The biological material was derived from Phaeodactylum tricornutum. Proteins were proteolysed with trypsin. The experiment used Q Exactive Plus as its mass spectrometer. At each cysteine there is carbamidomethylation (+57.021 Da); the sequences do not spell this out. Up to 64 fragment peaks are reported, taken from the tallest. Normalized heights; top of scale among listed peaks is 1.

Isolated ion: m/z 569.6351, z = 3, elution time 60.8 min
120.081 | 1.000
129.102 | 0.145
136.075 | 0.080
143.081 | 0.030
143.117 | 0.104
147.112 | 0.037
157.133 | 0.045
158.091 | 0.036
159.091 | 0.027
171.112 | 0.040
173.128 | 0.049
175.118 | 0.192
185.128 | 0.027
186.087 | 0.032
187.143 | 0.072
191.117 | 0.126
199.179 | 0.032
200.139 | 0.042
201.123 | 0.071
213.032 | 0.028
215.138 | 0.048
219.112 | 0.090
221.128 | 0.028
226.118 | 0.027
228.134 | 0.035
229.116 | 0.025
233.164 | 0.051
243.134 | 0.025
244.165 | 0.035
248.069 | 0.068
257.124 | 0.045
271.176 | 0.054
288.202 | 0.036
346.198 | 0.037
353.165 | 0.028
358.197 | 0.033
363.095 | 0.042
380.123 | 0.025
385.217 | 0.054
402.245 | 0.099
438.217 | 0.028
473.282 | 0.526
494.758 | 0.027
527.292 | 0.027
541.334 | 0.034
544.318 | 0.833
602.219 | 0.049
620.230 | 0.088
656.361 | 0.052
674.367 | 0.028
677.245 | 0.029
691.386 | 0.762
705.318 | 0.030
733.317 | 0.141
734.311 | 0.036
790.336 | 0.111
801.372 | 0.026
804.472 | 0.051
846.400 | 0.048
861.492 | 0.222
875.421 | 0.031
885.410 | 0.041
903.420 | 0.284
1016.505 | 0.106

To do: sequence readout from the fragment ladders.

The precursor, m/z 569.6351 with charge state 3+, has neutral mass 1705.883 Da.

Stepping through the y ions from the C-terminus, beginning from water plus a proton (19.018):
y1 175.118: +156.100 = R
y2 288.202: +113.084 = L/I
y3 402.245: +114.043 = N
y4 473.282: +71.037 = A
y5 544.318: +71.036 = A
y6 691.386: +147.068 = F
y7 804.472: +113.086 = L/I
y8 861.492: +57.020 = G
What is left from the last y ion to MH+: 845.40 = an open gap

In the b series, reading runs from the N-terminus and begins at a proton (1.007):
b2 248.069: +247.062 = perhaps C(+57.02) + S (order unknown)
b3 363.095: +115.026 = D
b5 620.230: +257.135 = perhaps A + W, or E + K, or R + T (order unknown)
b6 733.317: +113.087 = L/I
b7 846.400: +113.083 = L/I
b8 903.420: +57.020 = G
b9 1016.505: +113.085 = L/I

These singly charged ions give only part of the sequence: <gap 247.062>D<gap 257.135>LLGLFAANLR. Mass does not tell L from I, so L stands for either.

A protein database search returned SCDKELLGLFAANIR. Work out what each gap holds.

247.062 = SC[+57.0215] (calculated 247.063)
257.135 = KE (calculated 257.138)
The peptide's calculated mass is 1705.882 Da.

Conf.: very strong
Fragment assignments: 120.081 immonium F | 143.081 internal-AA | 143.117 internal-LG-CO | 158.091 y1-NH3+ | 171.112 internal-LG | 175.118 y1+ | 186.087 internal-AN | 191.117 internal-FA-CO | 200.139 internal-NI-CO | 215.138 internal-EL-CO | 219.112 internal-FA | 228.134 internal-NI | 243.134 internal-EL | 248.069 b2+ | 257.124 internal-AAN | 271.176 y2-NH3+ | 288.202 y2+ | 346.198 y6++ | 363.095 b3+ | 385.217 y3-NH3+ | 402.245 y3+ | 473.282 y4+ | 527.292 y5-NH3+ | 544.318 y5+ | 602.219 b5-H2O+ | 620.230 b5+ | 691.386 y6+ | 705.318 a6+ | 733.317 b6+ | 804.472 y7+ | 846.400 b7+ | 861.492 y8+ | 875.421 a8+ | 885.410 b8-H2O+ | 903.420 b8+ | 1016.505 b9+